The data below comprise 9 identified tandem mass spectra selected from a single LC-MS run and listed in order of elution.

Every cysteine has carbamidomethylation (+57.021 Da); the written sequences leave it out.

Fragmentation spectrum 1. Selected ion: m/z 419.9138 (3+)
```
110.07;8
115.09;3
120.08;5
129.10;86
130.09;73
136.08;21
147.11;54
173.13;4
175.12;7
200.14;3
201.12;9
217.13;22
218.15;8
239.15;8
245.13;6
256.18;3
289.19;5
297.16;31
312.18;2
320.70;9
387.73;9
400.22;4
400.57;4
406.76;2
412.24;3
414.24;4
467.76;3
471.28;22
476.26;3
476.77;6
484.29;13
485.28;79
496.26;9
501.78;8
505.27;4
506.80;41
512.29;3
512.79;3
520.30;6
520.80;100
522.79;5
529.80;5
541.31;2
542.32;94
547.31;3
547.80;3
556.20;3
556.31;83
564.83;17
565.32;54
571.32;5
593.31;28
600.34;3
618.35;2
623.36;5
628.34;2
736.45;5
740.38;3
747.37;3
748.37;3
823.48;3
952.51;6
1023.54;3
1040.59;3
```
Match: VRLDRLSEAAK [99%]
PTMs: none
Ion assignments:
```
110.07;8 = ?
115.09;3 = ?
120.08;5 = b_2-NH3 2+
129.10;86 = y_1-H2O
130.09;73 = y_1-NH3
136.08;21 = ?
147.11;54 = y_1
173.13;4 = ?
175.12;7 = ?
200.14;3 = y_2-H2O
201.12;9 = y_2-NH3
217.13;22 = ?
218.15;8 = y_2
239.15;8 = b_2-NH3
245.13;6 = ?
256.18;3 = b_2
289.19;5 = y_3
297.16;31 = y_8 3+
312.18;2 = b_5-NH3 2+
320.70;9 = b_5 2+
387.73;9 = y_7 2+
400.22;4 = y_4-H2O
400.57;4 = ?
406.76;2 = ?
412.24;3 = b_7-NH3 2+
414.24;4 = parent-NH3 3+
467.76;3 = ?
471.28;22 = ?
476.26;3 = ?
476.77;6 = b_8-NH3 2+
484.29;13 = b_4
485.28;79 = b_8 2+
496.26;9 = ?
501.78;8 = y_9 2+
505.27;4 = y_5
506.80;41 = ?
512.29;3 = b_9-NH3 2+
512.79;3 = b_9-NH3 2+ M+1
520.30;6 = ?
520.80;100 = b_9 2+
522.79;5 = ?
529.80;5 = ?
541.31;2 = ?
542.32;94 = ?
547.31;3 = b_10-H2O 2+
547.80;3 = b_10-NH3 2+
556.20;3 = ?
556.31;83 = b_10 2+
564.83;17 = ?
565.32;54 = ?
571.32;5 = y_10-NH3 2+
593.31;28 = ?
600.34;3 = y_6-H2O
618.35;2 = y_6
623.36;5 = b_5-NH3
628.34;2 = ?
736.45;5 = b_6-NH3
740.38;3 = ?
747.37;3 = ?
748.37;3 = ?
823.48;3 = b_7-NH3
952.51;6 = b_8-NH3
1023.54;3 = b_9-NH3
1040.59;3 = b_9
```

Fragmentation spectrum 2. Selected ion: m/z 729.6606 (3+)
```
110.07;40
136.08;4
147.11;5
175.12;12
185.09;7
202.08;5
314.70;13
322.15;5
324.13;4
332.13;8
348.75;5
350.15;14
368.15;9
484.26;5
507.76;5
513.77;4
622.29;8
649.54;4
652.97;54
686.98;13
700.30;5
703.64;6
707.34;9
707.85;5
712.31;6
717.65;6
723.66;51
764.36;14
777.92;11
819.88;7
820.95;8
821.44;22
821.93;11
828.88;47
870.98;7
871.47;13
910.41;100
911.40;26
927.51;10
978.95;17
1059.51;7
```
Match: ETHYENYRAQCIQSMTR [90%]
PTMs: only the fixed ones
Ion assignments:
```
110.07;40 = imm. H
136.08;4 = imm. Y
147.11;5 = ?
175.12;12 = y_1
185.09;7 = ?
202.08;5 = ?
314.70;13 = ?
322.15;5 = ?
324.13;4 = ?
332.13;8 = ?
348.75;5 = ?
350.15;14 = b_3-H2O
368.15;9 = b_3
484.26;5 = ?
507.76;5 = ?
513.77;4 = ?
622.29;8 = y_5
649.54;4 = ?
652.97;54 = y_15 3+
686.98;13 = ?
700.30;5 = ?
703.64;6 = ?
707.34;9 = y_11 2+
707.85;5 = ?
712.31;6 = ?
717.65;6 = ?
723.66;51 = parent-H2O 3+
764.36;14 = y_12 2+
777.92;11 = ?
819.88;7 = y_13-H2O 2+
820.95;8 = ?
821.44;22 = ?
821.93;11 = ?
828.88;47 = y_13 2+
870.98;7 = ?
871.47;13 = ?
910.41;100 = y_14 2+
911.40;26 = ?
927.51;10 = ?
978.95;17 = y_15 2+
1059.51;7 = ?
```

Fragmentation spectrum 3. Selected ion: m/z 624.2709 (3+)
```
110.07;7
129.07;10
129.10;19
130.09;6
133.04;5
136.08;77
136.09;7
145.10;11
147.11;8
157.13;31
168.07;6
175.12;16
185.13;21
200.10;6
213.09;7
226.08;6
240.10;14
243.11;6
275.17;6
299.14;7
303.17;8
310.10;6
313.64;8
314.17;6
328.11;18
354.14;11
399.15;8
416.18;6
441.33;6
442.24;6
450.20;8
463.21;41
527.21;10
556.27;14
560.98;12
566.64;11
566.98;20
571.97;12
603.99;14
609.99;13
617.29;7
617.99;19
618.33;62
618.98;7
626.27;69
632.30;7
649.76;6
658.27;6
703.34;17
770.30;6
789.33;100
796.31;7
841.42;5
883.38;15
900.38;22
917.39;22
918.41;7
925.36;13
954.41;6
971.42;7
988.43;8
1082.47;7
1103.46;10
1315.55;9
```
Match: ALEQNPDDAQYYCQR [99%]
PTMs: only the fixed ones | Source protein: Protein SGT1 homolog (Sugt1, Q9CX34)
Ion assignments:
```
110.07;7 = ?
129.07;10 = ?
129.10;19 = ?
130.09;6 = ?
133.04;5 = imm. C(cam)
136.08;77 = imm. Y
136.09;7 = ?
145.10;11 = ?
147.11;8 = ?
157.13;31 = a_2
168.07;6 = ?
175.12;16 = y_1
185.13;21 = b_2
200.10;6 = AQ internal
213.09;7 = PD internal
226.08;6 = ?
240.10;14 = ?
243.11;6 = QN internal
275.17;6 = ?
299.14;7 = ?
303.17;8 = y_2
310.10;6 = ?
313.64;8 = y_4 2+
314.17;6 = b_3
328.11;18 = PDD internal
354.14;11 = ?
399.15;8 = PDDA internal
416.18;6 = ?
441.33;6 = ?
442.24;6 = b_4
450.20;8 = ?
463.21;41 = y_3
527.21;10 = PDDAQ internal
556.27;14 = b_5
560.98;12 = ?
566.64;11 = ?
566.98;20 = ?
571.97;12 = ?
603.99;14 = ?
609.99;13 = ?
617.29;7 = ?
617.99;19 = ?
618.33;62 = ?
618.98;7 = ?
626.27;69 = y_4
632.30;7 = ?
649.76;6 = y_10-NH3 2+
658.27;6 = y_10 2+
703.34;17 = ?
770.30;6 = ?
789.33;100 = y_5
796.31;7 = ?
841.42;5 = ?
883.38;15 = b_8
900.38;22 = y_14 2+
917.39;22 = y_6
918.41;7 = ?
925.36;13 = ?
954.41;6 = b_9
971.42;7 = y_7-NH3
988.43;8 = y_7
1082.47;7 = b_10
1103.46;10 = y_8
1315.55;9 = y_10
```

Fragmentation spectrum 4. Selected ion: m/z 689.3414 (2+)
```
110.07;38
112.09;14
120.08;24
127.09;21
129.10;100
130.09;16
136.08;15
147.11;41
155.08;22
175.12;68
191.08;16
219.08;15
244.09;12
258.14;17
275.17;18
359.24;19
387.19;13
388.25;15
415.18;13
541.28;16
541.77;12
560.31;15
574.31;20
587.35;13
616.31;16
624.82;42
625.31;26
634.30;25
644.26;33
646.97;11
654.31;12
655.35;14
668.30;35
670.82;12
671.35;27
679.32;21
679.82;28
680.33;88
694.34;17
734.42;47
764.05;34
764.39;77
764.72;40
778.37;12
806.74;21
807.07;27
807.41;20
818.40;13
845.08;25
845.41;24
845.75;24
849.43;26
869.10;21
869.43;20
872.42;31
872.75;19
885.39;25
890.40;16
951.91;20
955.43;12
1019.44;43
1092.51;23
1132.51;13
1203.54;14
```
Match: ERNEDFVEIAR [99%]
PTMs: none | Source protein: Synaptojanin-1 (Synj1, Q8CHC4)
Ion assignments:
```
110.07;38 = ?
112.09;14 = imm. R-NH3
120.08;24 = imm. F
127.09;21 = ?
129.10;100 = ?
130.09;16 = ?
136.08;15 = ?
147.11;41 = ?
155.08;22 = ?
175.12;68 = y_1
191.08;16 = ?
219.08;15 = ?
244.09;12 = ?
258.14;17 = ?
275.17;18 = ?
359.24;19 = y_3
387.19;13 = ?
388.25;15 = ?
415.18;13 = ?
541.28;16 = ?
541.77;12 = ?
560.31;15 = ?
574.31;20 = ?
587.35;13 = y_5
616.31;16 = y_10-NH3 2+
624.82;42 = y_10 2+
625.31;26 = ?
634.30;25 = ?
644.26;33 = b_5
646.97;11 = ?
654.31;12 = ?
655.35;14 = ?
668.30;35 = ?
670.82;12 = ?
671.35;27 = ?
679.32;21 = ?
679.82;28 = ?
680.33;88 = parent-H2O 2+
694.34;17 = ?
734.42;47 = y_6
764.05;34 = ?
764.39;77 = ?
764.72;40 = ?
778.37;12 = ?
806.74;21 = ?
807.07;27 = ?
807.41;20 = ?
818.40;13 = ?
845.08;25 = ?
845.41;24 = ?
845.75;24 = ?
849.43;26 = y_7
869.10;21 = ?
869.43;20 = ?
872.42;31 = ?
872.75;19 = ?
885.39;25 = ?
890.40;16 = b_7
951.91;20 = ?
955.43;12 = ?
1019.44;43 = b_8
1092.51;23 = y_9
1132.51;13 = b_9
1203.54;14 = ?
```

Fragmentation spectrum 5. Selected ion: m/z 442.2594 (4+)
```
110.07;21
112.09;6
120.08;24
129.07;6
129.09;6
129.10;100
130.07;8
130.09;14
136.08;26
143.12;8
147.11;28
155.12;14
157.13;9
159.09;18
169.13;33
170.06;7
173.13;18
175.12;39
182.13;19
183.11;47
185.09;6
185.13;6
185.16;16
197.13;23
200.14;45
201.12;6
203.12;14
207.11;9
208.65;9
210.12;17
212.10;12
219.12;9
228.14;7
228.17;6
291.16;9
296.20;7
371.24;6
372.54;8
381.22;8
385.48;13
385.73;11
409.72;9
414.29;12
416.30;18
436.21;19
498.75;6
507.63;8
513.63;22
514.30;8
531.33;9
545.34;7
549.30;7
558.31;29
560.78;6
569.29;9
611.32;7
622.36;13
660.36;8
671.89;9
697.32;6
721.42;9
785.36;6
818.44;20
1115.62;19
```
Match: QVPVVKPSLGTEDLRK [99%]
PTMs: none | Source protein: Dystonin (Dst, Q91ZU6)
Ion assignments:
```
110.07;21 = ?
112.09;6 = imm. R-NH3
120.08;24 = ?
129.07;6 = ?
129.09;6 = ?
129.10;100 = y_1-H2O
130.07;8 = ?
130.09;14 = y_1-NH3
136.08;26 = ?
143.12;8 = ?
147.11;28 = y_1
155.12;14 = ?
157.13;9 = ?
159.09;18 = ?
169.13;33 = ?
170.06;7 = ?
173.13;18 = ?
175.12;39 = ?
182.13;19 = ?
183.11;47 = ?
185.09;6 = ?
185.13;6 = ?
185.16;16 = ?
197.13;23 = ?
200.14;45 = a_2
201.12;6 = ?
203.12;14 = ?
207.11;9 = ?
208.65;9 = y_3 2+
210.12;17 = b_2-H2O
212.10;12 = ?
219.12;9 = ?
228.14;7 = b_2
228.17;6 = ?
291.16;9 = ?
296.20;7 = VPV internal
371.24;6 = ?
372.54;8 = y_10 3+
381.22;8 = y_6 2+
385.48;13 = y_14 4+
385.73;11 = y_14 4+ M+1
409.72;9 = y_7 2+
414.29;12 = ?
416.30;18 = y_3
436.21;19 = ?
498.75;6 = ?
507.63;8 = ?
513.63;22 = y_14 3+
514.30;8 = y_4-NH3
531.33;9 = y_4
545.34;7 = ?
549.30;7 = y_10-H2O 2+
558.31;29 = y_10 2+
560.78;6 = ?
569.29;9 = ?
611.32;7 = ?
622.36;13 = y_11 2+
660.36;8 = y_5
671.89;9 = y_12 2+
697.32;6 = ?
721.42;9 = y_13 2+
785.36;6 = ?
818.44;20 = y_7
1115.62;19 = y_10
```

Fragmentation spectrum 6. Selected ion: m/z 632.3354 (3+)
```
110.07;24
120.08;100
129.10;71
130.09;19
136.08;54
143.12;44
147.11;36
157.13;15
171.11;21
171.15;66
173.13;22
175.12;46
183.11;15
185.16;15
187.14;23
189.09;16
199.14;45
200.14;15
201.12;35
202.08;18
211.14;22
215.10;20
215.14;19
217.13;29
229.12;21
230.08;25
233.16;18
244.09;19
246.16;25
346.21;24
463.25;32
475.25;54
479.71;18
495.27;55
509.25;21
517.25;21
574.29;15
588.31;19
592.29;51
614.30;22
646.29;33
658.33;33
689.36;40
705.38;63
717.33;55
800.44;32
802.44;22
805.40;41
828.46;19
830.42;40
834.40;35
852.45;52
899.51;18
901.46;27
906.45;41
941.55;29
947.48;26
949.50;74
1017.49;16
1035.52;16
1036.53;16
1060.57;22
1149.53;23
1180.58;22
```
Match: VVFLQQGSSPFLESQTK [99%]
PTMs: none | Source protein: Erythrocyte membrane protein band 4.1 like 3 (Epb41l3, A0A286YCT6)
Ion assignments:
```
110.07;24 = ?
120.08;100 = imm. F
129.10;71 = y_1-H2O
130.09;19 = y_1-NH3
136.08;54 = ?
143.12;44 = ?
147.11;36 = y_1
157.13;15 = ?
171.11;21 = ?
171.15;66 = a_2
173.13;22 = ?
175.12;46 = ?
183.11;15 = ?
185.16;15 = ?
187.14;23 = ?
189.09;16 = ?
199.14;45 = b_2
200.14;15 = ?
201.12;35 = ?
202.08;18 = ?
211.14;22 = ?
215.10;20 = ?
215.14;19 = ?
217.13;29 = ?
229.12;21 = ?
230.08;25 = ?
233.16;18 = ?
244.09;19 = ?
246.16;25 = ?
346.21;24 = b_3
463.25;32 = y_4
475.25;54 = y_8 2+
479.71;18 = ?
495.27;55 = ?
509.25;21 = ?
517.25;21 = ?
574.29;15 = ?
588.31;19 = ?
592.29;51 = y_5
614.30;22 = ?
646.29;33 = ?
658.33;33 = ?
689.36;40 = ?
705.38;63 = y_6
717.33;55 = ?
800.44;32 = ?
802.44;22 = ?
805.40;41 = ?
828.46;19 = ?
830.42;40 = ?
834.40;35 = ?
852.45;52 = y_7
899.51;18 = ?
901.46;27 = ?
906.45;41 = ?
941.55;29 = ?
947.48;26 = ?
949.50;74 = y_8
1017.49;16 = ?
1035.52;16 = ?
1036.53;16 = y_9
1060.57;22 = ?
1149.53;23 = ?
1180.58;22 = y_11
```

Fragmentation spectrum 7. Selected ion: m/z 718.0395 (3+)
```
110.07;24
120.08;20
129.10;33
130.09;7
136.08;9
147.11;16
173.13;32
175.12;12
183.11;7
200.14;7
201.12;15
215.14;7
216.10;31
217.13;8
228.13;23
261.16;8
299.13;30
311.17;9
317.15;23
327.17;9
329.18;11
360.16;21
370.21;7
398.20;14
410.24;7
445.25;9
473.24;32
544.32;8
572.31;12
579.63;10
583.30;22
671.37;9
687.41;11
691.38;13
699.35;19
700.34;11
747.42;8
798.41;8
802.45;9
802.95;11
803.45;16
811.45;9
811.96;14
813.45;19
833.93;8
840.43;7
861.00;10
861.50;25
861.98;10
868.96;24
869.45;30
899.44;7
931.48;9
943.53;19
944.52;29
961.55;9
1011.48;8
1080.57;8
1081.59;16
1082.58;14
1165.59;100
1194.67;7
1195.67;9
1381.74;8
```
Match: TNTVPFDLVPHEDGVAVSVR [90%]
PTMs: none | Source protein: Mitochondrial ubiquitin ligase activator of NFKB 1 (Mul1, Q8VCM5)
Ion assignments:
```
110.07;24 = imm. H
120.08;20 = imm. F
129.10;33 = ?
130.09;7 = ?
136.08;9 = ?
147.11;16 = ?
173.13;32 = ?
175.12;12 = y_1
183.11;7 = ?
200.14;7 = ?
201.12;15 = ?
215.14;7 = ?
216.10;31 = b_2
217.13;8 = ?
228.13;23 = GVA internal
261.16;8 = ?
299.13;30 = b_3-H2O
311.17;9 = ?
317.15;23 = b_3
327.17;9 = ?
329.18;11 = ?
360.16;21 = PFD internal
370.21;7 = ?
398.20;14 = b_4-H2O
410.24;7 = ?
445.25;9 = TVPF internal
473.24;32 = PFDL internal
544.32;8 = ?
572.31;12 = PFDLV internal
579.63;10 = ?
583.30;22 = y_11 2+
671.37;9 = ?
687.41;11 = y_7
691.38;13 = ?
699.35;19 = ?
700.34;11 = ?
747.42;8 = ?
798.41;8 = ?
802.45;9 = ?
802.95;11 = ?
803.45;16 = ?
811.45;9 = ?
811.96;14 = ?
813.45;19 = ?
833.93;8 = ?
840.43;7 = ?
861.00;10 = ?
861.50;25 = ?
861.98;10 = ?
868.96;24 = y_16 2+
869.45;30 = ?
899.44;7 = ?
931.48;9 = y_9
943.53;19 = ?
944.52;29 = ?
961.55;9 = ?
1011.48;8 = ?
1080.57;8 = ?
1081.59;16 = ?
1082.58;14 = ?
1165.59;100 = y_11
1194.67;7 = ?
1195.67;9 = ?
1381.74;8 = ?
```

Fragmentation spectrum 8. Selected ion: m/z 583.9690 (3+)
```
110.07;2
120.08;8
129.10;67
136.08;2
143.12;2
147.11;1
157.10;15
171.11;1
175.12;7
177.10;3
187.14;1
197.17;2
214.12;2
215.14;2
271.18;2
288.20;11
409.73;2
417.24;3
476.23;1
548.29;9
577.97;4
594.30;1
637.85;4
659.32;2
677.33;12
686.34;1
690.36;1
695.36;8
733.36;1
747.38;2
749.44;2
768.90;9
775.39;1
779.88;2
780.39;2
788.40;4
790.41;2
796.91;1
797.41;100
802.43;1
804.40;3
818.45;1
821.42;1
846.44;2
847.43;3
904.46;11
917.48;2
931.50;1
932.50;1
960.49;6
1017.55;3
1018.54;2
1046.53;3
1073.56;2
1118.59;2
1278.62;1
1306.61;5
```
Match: GVGFDRTLGGLEMELR [99%]
PTMs: none
Ion assignments:
```
110.07;2 = ?
120.08;8 = imm. F
129.10;67 = a_2
136.08;2 = ?
143.12;2 = LG-CO internal
147.11;1 = ?
157.10;15 = b_2
171.11;1 = LG internal
175.12;7 = y_1
177.10;3 = ?
187.14;1 = TL-CO internal
197.17;2 = ?
214.12;2 = b_3
215.14;2 = TL internal
271.18;2 = y_2-NH3
288.20;11 = y_2
409.73;2 = ?
417.24;3 = y_3
476.23;1 = GFDR internal
548.29;9 = y_4
577.97;4 = parent-H2O 3+
594.30;1 = ?
637.85;4 = y_11 2+
659.32;2 = y_5-H2O
677.33;12 = y_5
686.34;1 = ?
690.36;1 = ?
695.36;8 = y_12 2+
733.36;1 = b_7
747.38;2 = ?
749.44;2 = ?
768.90;9 = y_13 2+
775.39;1 = ?
779.88;2 = b_15-NH3 2+
780.39;2 = ?
788.40;4 = b_15 2+
790.41;2 = y_6
796.91;1 = ?
797.41;100 = y_14 2+
802.43;1 = ?
804.40;3 = ?
818.45;1 = a_8
821.42;1 = ?
846.44;2 = b_8
847.43;3 = y_7
904.46;11 = y_8
917.48;2 = ?
931.50;1 = ?
932.50;1 = a_10
960.49;6 = b_10
1017.55;3 = y_9
1018.54;2 = ?
1046.53;3 = ?
1073.56;2 = b_11
1118.59;2 = y_10
1278.62;1 = ?
1306.61;5 = ?
```

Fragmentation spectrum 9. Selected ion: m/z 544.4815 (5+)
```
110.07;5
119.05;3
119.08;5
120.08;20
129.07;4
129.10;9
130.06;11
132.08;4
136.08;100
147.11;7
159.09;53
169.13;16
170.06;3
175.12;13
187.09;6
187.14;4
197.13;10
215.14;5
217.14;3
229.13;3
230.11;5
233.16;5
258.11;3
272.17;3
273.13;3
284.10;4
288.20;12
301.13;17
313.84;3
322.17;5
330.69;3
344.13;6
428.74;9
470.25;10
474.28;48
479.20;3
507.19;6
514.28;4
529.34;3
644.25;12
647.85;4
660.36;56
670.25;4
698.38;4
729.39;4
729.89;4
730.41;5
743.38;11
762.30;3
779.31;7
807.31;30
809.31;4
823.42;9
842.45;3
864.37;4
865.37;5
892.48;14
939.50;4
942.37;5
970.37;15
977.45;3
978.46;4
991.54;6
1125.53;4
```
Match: GAEIVADTFRDFAVSTVPVSGSSHLR [90%]
PTMs: none | Source protein: Putative hydrolase DDAH2 (Ddah2, Q99LD8)
Ion assignments:
```
110.07;5 = imm. H
119.05;3 = ?
119.08;5 = ?
120.08;20 = imm. F
129.07;4 = b_2
129.10;9 = ?
130.06;11 = ?
132.08;4 = ?
136.08;100 = ?
147.11;7 = ?
159.09;53 = ?
169.13;16 = ?
170.06;3 = ?
175.12;13 = y_1
187.09;6 = ?
187.14;4 = ?
197.13;10 = ?
215.14;5 = ?
217.14;3 = ?
229.13;3 = ?
230.11;5 = a_3
233.16;5 = ?
258.11;3 = b_3
272.17;3 = ?
273.13;3 = ?
284.10;4 = ?
288.20;12 = y_2
301.13;17 = ?
313.84;3 = y_9 3+
322.17;5 = ?
330.69;3 = ?
344.13;6 = ?
428.74;9 = ?
470.25;10 = b_5
474.28;48 = ?
479.20;3 = ?
507.19;6 = ?
514.28;4 = ?
529.34;3 = ?
644.25;12 = ?
647.85;4 = ?
660.36;56 = ?
670.25;4 = ?
698.38;4 = ?
729.39;4 = ?
729.89;4 = ?
730.41;5 = ?
743.38;11 = y_7
762.30;3 = ?
779.31;7 = ?
807.31;30 = ?
809.31;4 = ?
823.42;9 = ?
842.45;3 = y_8
864.37;4 = ?
865.37;5 = ?
892.48;14 = ?
939.50;4 = y_9
942.37;5 = ?
970.37;15 = ?
977.45;3 = ?
978.46;4 = ?
991.54;6 = ?
1125.53;4 = ?
```
Probable co-eluting peptide: YHPMDYYWWLR, charge 3, m/z 543.92; its peaks: b_2 301.13, y_3 474.28, b_5 644.25, y_4 660.36, b_6 807.31, y_5 823.42, b_7 970.37

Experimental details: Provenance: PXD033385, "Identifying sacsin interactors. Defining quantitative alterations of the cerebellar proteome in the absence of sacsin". The study covers Homo sapiens and Mus musculus. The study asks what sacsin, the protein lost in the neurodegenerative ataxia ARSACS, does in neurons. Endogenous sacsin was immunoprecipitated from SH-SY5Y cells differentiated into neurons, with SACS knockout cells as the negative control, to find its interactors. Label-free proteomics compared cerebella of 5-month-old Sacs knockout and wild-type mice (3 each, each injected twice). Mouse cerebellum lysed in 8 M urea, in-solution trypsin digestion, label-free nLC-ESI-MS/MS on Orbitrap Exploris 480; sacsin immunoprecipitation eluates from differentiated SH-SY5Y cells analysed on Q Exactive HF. Experimental condition: strain: C57BL/6; material: cerebellum; genotype: Sacs knockout; extract: whole tissue lysate (8 M urea); method: Orbitrap Exploris 480. Digest: trypsin. Fragmentation: HCD.